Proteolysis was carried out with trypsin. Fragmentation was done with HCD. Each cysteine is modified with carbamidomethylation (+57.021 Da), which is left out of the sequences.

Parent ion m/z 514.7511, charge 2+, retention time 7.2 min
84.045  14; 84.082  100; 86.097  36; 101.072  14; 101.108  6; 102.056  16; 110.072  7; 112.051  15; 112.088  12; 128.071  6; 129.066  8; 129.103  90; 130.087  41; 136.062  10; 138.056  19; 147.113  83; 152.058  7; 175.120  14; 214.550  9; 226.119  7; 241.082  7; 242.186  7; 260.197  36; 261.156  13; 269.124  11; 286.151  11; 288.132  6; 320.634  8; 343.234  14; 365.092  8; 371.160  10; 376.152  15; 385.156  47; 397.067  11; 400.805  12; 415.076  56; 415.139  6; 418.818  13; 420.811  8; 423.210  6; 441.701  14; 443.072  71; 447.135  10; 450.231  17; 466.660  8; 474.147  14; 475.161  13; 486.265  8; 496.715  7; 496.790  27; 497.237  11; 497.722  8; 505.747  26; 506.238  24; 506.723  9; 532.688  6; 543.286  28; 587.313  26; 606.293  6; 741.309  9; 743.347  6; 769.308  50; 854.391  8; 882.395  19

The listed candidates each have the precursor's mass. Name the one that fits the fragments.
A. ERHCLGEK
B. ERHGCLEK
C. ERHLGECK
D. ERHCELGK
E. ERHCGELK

E, namely ERHCGELK. For the b and y ions, the match counts are 8 for A, 9 for B, 8 for C, 8 for D and 12 for E.

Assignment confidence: 0.99
Marked peaks: 84.045 = imm. E-H2O, 84.082 = imm. K-NH3, 86.097 = imm. L/I, 101.108 = imm. K, 102.056 = a1+, 110.072 = imm. H, 112.088 = imm. R-NH3, 129.103 = y1-H2O+, 130.087 = y1-NH3+, 147.113 = y1+, 242.186 = y2-H2O+, 260.197 = y2+, 269.124 = b2-NH3+, 286.151 = b2+, 320.634 = b5++, 376.152 = b6-H2O++, 385.156 = b6++, 423.210 = b3+, 441.701 = b7++, 450.231 = y7++, 505.747 = precursor-H2O++, 506.238 = precursor-NH3++, 606.293 = y5+, 741.309 = a6+, 743.347 = y6+, 769.308 = b6+, 854.391 = a7+, 882.395 = b7+